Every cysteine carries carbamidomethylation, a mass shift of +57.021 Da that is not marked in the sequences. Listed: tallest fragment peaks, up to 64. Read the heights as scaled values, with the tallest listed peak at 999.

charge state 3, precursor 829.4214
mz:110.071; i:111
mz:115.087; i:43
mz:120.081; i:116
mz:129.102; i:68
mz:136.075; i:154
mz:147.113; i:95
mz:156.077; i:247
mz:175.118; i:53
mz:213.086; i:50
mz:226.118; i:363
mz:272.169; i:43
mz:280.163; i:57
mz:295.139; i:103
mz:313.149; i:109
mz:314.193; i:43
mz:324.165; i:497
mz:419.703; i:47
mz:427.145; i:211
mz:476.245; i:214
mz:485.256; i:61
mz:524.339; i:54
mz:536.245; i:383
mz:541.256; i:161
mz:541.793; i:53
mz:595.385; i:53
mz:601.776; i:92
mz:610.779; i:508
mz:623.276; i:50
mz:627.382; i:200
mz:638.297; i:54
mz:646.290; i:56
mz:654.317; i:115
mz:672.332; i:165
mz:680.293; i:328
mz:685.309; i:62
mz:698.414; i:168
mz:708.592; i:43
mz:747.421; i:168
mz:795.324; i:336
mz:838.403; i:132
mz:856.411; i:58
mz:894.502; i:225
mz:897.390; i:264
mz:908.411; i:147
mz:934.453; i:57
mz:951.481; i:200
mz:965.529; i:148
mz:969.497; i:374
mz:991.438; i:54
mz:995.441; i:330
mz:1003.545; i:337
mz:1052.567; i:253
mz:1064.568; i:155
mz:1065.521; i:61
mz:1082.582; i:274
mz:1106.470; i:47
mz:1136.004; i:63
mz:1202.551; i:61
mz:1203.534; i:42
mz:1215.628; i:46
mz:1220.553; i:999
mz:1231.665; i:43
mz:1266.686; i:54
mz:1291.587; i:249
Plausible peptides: {"LSQANGTPSILLAPQSLDGSPDPAH": 0.99}
Formula: C107H172N30O38 | Calculated monoisotopic mass: 2485.2449 Da | Intensity explained: 65% | Bond coverage: 14 of 24 | From protein: Lethal(2) giant larvae protein homolog 1 (LLGL1, Q15334) | Protein positions: 970-994 | Organism: Homo sapiens | Measured neutral mass: 2485.242 Da | Residues whose order the peaks leave open: L1-T7, P8-S9, P14-Q15, P21-D22, P23-A24
Interpreted peaks:
  110.07 imm H
  156.08 y1
  213.09 internal PD
  226.12 internal PQ
  295.14 internal PQS-H2O
  313.15 internal PQS
  324.17 y3
  524.34 internal PSILL
  536.25 y5
  541.26 internal PQSLD
  601.78 y12-H2O(2+)
  610.78 y12(2+)
  623.28 y6
  654.32 b7-H2O
  672.33 b7
  680.29 y7
  795.32 y8
  838.40 b9-H2O
  856.41 b9
  908.41 y9
  951.48 b10-H2O
  969.50 b10
  995.44 y10
  1064.57 b11-H2O
  1082.58 b11
  1106.47 y11-NH3
  1202.55 y12-H2O
  1203.53 y12-NH3
  1220.55 y12
  1291.59 y13

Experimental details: Species: Homo sapiens. Tandem mass spectra were obtained by HCD.